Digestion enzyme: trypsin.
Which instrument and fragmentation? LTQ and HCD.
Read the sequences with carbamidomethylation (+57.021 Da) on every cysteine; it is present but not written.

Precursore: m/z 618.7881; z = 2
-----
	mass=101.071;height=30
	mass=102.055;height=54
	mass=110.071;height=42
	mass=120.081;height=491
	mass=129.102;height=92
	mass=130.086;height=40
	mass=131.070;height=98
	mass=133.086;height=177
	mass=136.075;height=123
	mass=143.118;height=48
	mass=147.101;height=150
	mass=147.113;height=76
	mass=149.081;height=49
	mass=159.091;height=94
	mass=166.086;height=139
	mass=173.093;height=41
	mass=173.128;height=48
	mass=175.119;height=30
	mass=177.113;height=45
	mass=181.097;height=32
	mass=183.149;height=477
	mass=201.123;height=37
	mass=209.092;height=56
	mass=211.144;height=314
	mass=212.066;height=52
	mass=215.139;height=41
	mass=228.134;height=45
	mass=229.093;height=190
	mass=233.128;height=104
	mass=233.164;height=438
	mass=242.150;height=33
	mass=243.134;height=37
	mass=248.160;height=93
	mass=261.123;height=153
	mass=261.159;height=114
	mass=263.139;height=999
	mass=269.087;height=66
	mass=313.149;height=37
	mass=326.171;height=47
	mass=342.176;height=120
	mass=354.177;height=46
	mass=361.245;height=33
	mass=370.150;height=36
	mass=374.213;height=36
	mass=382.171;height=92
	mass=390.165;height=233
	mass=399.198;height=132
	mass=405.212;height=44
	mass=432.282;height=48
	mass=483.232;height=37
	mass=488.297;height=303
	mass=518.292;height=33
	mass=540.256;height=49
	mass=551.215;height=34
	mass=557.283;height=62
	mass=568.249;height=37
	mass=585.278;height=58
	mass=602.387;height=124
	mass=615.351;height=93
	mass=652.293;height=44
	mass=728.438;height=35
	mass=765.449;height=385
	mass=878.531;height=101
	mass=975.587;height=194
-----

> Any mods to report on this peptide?
No, there is none to report.

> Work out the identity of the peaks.
y1 = 166.086, y2 = 263.139, y5 = 652.293, b2 = 229.093, b3 = 342.176, b4 = 399.198, b5 = 585.278, b2-NH3 = 212.066, b4-NH3 = 382.171, b5-NH3 = 568.249, a5 = 557.283, int(PYE) = 390.165, Imm-E = 102.055, Imm-F = 120.081, Imm-Y = 136.075, Imm-W = 159.091

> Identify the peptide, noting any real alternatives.
NNLGWPYEPF, very high

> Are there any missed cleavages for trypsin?
Count: 0.